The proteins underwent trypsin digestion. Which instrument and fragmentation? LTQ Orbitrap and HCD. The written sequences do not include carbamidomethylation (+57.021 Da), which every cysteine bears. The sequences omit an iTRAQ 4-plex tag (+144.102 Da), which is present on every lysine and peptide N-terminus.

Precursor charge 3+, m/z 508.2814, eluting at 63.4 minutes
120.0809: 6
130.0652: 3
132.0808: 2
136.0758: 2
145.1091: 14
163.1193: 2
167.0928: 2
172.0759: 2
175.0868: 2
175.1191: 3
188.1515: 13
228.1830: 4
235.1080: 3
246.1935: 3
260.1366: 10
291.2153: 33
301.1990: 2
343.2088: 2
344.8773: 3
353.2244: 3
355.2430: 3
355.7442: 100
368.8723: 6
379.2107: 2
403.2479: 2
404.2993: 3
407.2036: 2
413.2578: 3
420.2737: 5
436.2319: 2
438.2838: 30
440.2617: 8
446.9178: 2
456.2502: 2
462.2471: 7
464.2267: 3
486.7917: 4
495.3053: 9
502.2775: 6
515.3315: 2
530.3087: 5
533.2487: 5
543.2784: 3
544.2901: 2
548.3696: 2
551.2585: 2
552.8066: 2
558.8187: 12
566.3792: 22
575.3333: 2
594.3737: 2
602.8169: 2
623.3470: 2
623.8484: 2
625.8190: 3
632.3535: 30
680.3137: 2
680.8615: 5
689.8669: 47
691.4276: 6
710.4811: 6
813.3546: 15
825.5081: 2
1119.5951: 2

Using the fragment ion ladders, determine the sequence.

The neutral mass calculated from the precursor m/z 508.2814 and charge 3+ is 1521.822 Da.

Stepping through the y ions from the C-terminus, beginning from water plus a proton (19.018):
y1 291.2153: +272.1975 = K(+144.10)
y2 438.2838: +147.0685 = F
y3 710.4811: +272.1973 = K(+144.10)
y4 825.5081: +115.0270 = D
Going from the last y ion to the whole peptide (MH+): 697.32 = a stretch that the mass alone does not identify

b series read N-terminus first; origin at a proton (1.007):
b1 260.1366: +259.1293 = D with the terminal +144.10
b2 407.2036: +147.0670 = F
b3 464.2267: +57.0231 = G
b4 551.2585: +87.0318 = S
b6 813.3546: +262.0961 = a gap that fits D + F, or M + M (order open)
Gap between the last b ion and the whole peptide (MH+, less water): 691.46 = a stretch that the mass alone does not identify

The complement of y 825.5081 lies 147.07 from b 551.2585: F

Calculated mass 1521.819 Da; matched peptide DFGSFDKFK.

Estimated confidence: very strong
Labelled peaks: immonium F at 120.0809, tag ion at 145.1091, internal SF at 235.1080, b1 at 260.1366, y1 at 291.2153, y3++ at 355.7442, a2 at 379.2107, b2 at 407.2036, y4++ at 413.2578, y2-H2O at 420.2737, a3 at 436.2319, y2 at 438.2838, b3 at 464.2267, y5++ at 486.7917, parent-H2O+++ at 502.2775, y6++ at 530.3087, b4-H2O at 533.2487, b7++ at 543.2784, b4 at 551.2585, y7++ at 558.8187, y8-H2O++ at 623.3470, y8-H2O++ M+1 at 623.8484, y8++ at 632.3535, b5-H2O at 680.3137, y3 at 710.4811, b6 at 813.3546, y4 at 825.5081